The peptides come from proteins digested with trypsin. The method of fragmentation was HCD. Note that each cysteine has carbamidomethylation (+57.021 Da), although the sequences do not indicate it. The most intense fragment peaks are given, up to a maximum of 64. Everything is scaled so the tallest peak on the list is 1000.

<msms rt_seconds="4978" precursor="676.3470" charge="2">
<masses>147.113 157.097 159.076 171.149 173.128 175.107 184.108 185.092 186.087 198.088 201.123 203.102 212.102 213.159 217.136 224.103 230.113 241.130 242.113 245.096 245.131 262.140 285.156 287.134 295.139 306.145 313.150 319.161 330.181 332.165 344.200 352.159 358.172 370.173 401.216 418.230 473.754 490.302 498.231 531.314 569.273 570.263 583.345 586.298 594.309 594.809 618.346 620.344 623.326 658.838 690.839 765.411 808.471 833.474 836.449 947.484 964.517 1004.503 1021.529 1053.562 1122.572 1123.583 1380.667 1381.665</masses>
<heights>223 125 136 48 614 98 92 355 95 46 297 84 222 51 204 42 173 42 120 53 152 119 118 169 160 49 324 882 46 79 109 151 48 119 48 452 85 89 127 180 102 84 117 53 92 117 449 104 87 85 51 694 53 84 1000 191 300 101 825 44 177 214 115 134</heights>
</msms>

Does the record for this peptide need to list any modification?
No, nothing to report.

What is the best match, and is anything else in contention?
AGTTGQAFSLVGDK
Reliability: very strong, 99%

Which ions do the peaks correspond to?
y8	836.449
y3	319.161
y10	1021.529
y7	765.411
internal SL-CO	173.128
y4	418.230
y6	618.346
internal TT-H2O	185.092
b4-H2O	313.150
y9	964.517
internal SL	201.123
y1	147.113
b3-H2O	212.102
y11 isotope	1123.583
y9-NH3	947.484
y5	531.314
y11	1122.572
b3	230.113
internal TGQ	287.134
internal GT	159.076
b6-H2O	498.231
internal VG	157.097
y2	262.140
b5-H2O	370.173
b7-H2O	569.273
y10-NH3	1004.503
internal TT-CO	175.107
internal GQ	186.087
y9-H2O++	473.754
internal TT	203.102
internal LV	213.159
internal AFS	306.145
internal TGQA	358.172